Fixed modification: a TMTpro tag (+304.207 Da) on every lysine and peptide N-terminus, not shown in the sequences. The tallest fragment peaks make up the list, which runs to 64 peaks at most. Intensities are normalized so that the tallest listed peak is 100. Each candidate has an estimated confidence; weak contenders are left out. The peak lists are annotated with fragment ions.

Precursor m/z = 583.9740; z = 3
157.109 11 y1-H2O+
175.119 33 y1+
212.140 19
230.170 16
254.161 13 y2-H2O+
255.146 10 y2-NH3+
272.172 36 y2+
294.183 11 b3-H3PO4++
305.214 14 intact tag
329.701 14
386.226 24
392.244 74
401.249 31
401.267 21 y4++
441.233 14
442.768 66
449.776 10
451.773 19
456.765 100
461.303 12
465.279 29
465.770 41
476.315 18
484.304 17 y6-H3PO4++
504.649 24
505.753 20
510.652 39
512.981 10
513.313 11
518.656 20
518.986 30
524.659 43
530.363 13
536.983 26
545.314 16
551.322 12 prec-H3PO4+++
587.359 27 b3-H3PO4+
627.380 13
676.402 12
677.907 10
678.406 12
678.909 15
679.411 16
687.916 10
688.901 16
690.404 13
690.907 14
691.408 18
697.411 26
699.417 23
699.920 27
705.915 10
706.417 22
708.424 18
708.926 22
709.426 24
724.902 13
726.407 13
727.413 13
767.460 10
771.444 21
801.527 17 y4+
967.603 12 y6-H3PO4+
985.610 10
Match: GRS[+79.9663]PS[+79.9663]PKPR [90%]
Error: +0.9 ppm
Bond coverage: 3 of 8
Precursor neutral mass: 1748.900 Da
Stretches of unproven order: G1-S5, P6-K7

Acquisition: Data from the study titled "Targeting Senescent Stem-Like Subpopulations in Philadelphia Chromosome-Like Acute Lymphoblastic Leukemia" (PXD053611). The sample is from Mus musculus. The study looks for mechanisms of therapeutic escape in CRLF2-rearranged Ph-like acute lymphoblastic leukemia patient-derived xenografts treated in vivo with the JAK inhibitor ruxolitinib. Leukemia cells harvested at five treatment timepoints from two xenograft models were combined in one TMT16 phosphoproteomics pool. The pool was fractionated, and each run is one fraction. Sample details: run type: fraction series; material: leukemia cells from xenograft; health: CRLF2-rearranged Ph-like B-cell acute lymphoblastic leukemia; treatment: ruxolitinib in vivo; extract: TiO2 phosphopeptide enrichment; mixed channels: ruxolitinib 0, 3, 7, 28, 56 days in two xenograft models; fraction: 9. The protease here was trypsin. Peptides were fragmented with HCD and the spectra were recorded on Q Exactive HF.